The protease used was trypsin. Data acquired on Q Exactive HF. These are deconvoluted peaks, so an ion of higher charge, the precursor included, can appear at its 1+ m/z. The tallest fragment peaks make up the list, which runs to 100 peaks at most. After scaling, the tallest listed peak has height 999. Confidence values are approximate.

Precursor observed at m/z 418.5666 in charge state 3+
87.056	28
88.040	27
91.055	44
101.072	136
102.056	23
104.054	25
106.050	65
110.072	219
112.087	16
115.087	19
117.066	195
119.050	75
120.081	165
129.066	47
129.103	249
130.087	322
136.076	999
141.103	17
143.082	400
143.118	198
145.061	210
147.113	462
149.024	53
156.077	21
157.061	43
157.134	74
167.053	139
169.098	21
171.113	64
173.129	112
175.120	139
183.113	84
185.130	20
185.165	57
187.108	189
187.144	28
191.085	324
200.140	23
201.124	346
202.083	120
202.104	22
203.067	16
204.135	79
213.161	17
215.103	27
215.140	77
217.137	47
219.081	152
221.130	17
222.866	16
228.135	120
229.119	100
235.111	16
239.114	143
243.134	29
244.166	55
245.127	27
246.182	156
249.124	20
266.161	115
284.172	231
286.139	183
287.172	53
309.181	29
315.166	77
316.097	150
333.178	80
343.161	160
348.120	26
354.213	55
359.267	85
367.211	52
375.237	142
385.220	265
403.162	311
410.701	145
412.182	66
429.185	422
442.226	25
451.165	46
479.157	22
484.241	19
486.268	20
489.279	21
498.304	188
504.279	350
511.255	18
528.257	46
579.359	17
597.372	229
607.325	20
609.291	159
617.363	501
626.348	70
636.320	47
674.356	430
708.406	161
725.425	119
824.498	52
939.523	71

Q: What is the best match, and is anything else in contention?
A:
1) SGGLDVQVITHK [99%]

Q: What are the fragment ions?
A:
immonium D	88.040
immonium Q	101.072
immonium H	110.072
a2	117.066
y1-H2O	129.103
y1-NH3	130.087
b2	145.061
y1	147.113
b3	202.083
int. GGL	228.135
y2-H2O	266.161
y2	284.172
int. GLD	286.139
a4	287.172
b4	315.166
int. DVQ	343.161
y6-H2O++	354.213
y3-H2O	367.211
y3	385.220
b5-H2O	412.182
y4	498.304
b6-H2O	511.255
y5-H2O	579.359
y5	597.372
y6-NH3	708.406
y6	725.425
y7	824.498
y8	939.523

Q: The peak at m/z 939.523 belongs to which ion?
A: m/z 939.523 represents y8, namely the last 8 residues (DVQVITHK), charge 1+.

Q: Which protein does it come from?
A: Actin-related protein 3 (SMACR_02441, A0A8S8ZND9), residues 379 to 390.